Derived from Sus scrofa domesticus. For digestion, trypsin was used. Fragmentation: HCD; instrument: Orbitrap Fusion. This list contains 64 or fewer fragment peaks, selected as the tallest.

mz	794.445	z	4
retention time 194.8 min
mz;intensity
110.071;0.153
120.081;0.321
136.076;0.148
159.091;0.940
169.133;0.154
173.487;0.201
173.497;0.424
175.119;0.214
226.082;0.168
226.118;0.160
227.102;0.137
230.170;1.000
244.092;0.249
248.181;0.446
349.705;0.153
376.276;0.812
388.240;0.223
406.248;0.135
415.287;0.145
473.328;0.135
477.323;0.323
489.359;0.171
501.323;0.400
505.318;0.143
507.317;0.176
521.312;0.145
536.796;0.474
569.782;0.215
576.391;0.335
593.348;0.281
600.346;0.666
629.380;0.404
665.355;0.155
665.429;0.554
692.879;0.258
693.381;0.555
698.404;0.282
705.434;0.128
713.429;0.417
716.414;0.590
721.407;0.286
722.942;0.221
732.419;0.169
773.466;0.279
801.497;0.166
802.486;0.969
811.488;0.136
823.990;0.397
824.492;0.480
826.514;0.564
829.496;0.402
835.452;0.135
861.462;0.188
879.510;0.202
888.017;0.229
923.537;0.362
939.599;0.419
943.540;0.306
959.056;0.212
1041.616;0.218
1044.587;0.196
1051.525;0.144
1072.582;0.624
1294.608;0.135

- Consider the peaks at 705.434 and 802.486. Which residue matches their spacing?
  Between the peaks lies a gap of 97.052, matching proline (P), for which the residue mass is 97.053.

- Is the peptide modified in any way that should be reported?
  Yes, as follows: a TMT 6/10/11-plex tag on the N-terminus, a TMT 6/10/11-plex tag on K17 and a TMT 6/10/11-plex tag on K23.

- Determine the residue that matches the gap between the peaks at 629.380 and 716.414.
  The step is 87.034; serine (S) has residue mass 87.032 and matches it.

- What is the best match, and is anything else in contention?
  * [+229.1629]-SALQSINEWAAQTTDGK[+229.1629]LPEVTK[+229.1629] (confidence 99%)

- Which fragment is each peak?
  159.09: W immonium | 226.08: internal NE-H2O | 227.10: internal PE | 230.17: tag ion | 244.09: internal NE | 376.28: y1 | 388.24: b2 | 415.29: internal GK[+229.1629] | 473.33: a3 | 477.32: y2 | 501.32: b3 | 576.39: y3 | 629.38: b4 | 665.43: y8^2+ | 698.40: b5-H2O | 705.43: y4 | 716.41: b5 | 722.94: y9^2+ | 773.47: y10^2+ | 801.50: a6 | 802.49: y5 | 811.49: b6-H2O | 823.99: y11^2+ | 824.49: y11^2+ 13C | 829.50: b6 | 879.51: y12-NH3^2+ | 888.02: y12^2+ | 923.54: y13^2+ | 943.54: b7 | 959.06: y14^2+ | 1044.59: a8 | 1072.58: b8

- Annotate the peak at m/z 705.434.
  At m/z 705.434 the ion is y4, which denotes the last 4 residues (EVTK), charge 1+.

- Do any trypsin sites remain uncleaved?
  1 left uncut: after K17.